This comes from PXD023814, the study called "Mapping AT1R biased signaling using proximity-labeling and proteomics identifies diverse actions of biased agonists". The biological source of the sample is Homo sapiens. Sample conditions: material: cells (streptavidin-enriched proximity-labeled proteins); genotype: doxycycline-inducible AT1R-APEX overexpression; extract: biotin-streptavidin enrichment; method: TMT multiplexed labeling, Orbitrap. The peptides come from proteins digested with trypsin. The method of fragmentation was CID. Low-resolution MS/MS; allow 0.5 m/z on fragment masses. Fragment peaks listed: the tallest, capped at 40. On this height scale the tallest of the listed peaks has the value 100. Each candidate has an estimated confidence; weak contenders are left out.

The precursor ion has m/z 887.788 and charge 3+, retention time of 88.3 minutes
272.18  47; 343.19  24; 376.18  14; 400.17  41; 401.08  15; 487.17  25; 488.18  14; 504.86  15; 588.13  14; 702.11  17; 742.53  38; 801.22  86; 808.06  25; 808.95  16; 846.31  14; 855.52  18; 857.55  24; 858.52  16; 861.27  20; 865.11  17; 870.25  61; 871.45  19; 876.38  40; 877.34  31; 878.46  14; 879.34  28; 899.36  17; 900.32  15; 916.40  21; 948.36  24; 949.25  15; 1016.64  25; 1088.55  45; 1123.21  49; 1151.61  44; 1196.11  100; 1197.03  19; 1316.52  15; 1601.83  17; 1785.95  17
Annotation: 801.22 is b14^2+ | 272.18 is y2 | 1088.55 is b19^2+ | 400.17 is y4 | 742.53 is b13-18^2+ | 877.34 is y8 | 1016.64 is y20-18^2+ | 487.17 is y5 | 948.36 is y9 | 857.55 is b15^2+ | 343.19 is y3 | 702.11 is b12^2+ | 899.36 is b7 | 949.25 is y9 isotope | 401.08 is y4 isotope | 588.13 is y6 | 878.46 is y8 isotope
Leading candidate: (+229.16)-GPLDSTVIDGMSVVLAC(+57.02)ETSGAPR
Assignment confidence: highly likely
Mods: a TMT 6/10/11-plex tag on the N-terminus and carbamidomethylation on C17; Molecular formula: C109[13C]4H190N29[15N]O39S2; Explained intensity: 45%; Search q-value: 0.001; Species: Homo sapiens; Order not shown by the fragments: G1-V7, I8-S12, C17-E18, P23-R24